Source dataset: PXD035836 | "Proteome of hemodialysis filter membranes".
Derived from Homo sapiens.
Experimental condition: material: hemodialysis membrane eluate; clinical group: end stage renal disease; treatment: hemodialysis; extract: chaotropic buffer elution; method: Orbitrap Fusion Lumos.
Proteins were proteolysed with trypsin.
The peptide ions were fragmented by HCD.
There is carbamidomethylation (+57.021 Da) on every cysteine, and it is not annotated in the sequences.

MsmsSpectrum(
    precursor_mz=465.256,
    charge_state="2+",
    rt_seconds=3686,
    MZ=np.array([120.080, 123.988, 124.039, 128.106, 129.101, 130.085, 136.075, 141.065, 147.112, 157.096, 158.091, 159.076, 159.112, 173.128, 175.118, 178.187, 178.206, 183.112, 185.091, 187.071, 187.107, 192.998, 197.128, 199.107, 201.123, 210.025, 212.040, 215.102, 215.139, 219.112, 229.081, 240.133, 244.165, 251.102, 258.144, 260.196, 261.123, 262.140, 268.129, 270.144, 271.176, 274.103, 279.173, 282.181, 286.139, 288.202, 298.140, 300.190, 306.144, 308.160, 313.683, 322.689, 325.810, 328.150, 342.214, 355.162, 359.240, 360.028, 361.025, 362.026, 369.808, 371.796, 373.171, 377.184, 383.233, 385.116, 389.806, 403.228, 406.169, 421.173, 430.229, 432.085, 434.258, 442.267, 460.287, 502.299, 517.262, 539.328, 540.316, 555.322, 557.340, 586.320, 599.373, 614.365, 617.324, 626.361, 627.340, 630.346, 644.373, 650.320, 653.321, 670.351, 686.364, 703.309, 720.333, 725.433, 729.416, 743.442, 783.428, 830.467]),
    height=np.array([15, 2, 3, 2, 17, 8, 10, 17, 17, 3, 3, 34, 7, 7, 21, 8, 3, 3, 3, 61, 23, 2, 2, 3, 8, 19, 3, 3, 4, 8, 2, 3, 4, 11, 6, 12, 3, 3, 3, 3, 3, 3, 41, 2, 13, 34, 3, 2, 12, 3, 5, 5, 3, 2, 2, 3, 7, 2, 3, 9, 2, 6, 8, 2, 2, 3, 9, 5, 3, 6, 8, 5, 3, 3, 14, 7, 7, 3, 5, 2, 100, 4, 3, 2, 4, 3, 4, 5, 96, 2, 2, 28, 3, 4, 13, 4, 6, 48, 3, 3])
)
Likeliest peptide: GEVSPTALR
Chance of being right: 99%
Modifications: none
Formula: C39H68N12O14
Calculated mass: 928.4978 Da
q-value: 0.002
From protein: Solute carrier family 2, facilitated glucose transporter member 1 (SLC2A1, P11166)
Protein's organism: Homo sapiens
Observed mass: 928.497 Da
Cleavage: one end was not made by the enzyme
Order not fixed by the main ion series: G1-E2
Ions assigned:
175.12	y1
288.20	y2
359.24	y3
460.29	y4
557.34	y5
279.17	y5++
644.37	y6
322.69	y6++
743.44	y7
187.07	b2
286.14	b3
373.17	b4
158.09	y1-NH3
271.18	y2-NH3
342.21	y3-NH3
539.33	y5-H2O
540.32	y5-NH3
626.36	y6-H2O
627.34	y6-NH3
313.68	y6-H2O++
725.43	y7-H2O
268.13	b3-H2O
355.16	b4-H2O
159.08	a2
258.14	a3
157.10	SP-CO internal
159.11	VS-CO internal
185.09	SP internal
187.11	VS internal
199.11	PT internal
270.14	PTA internal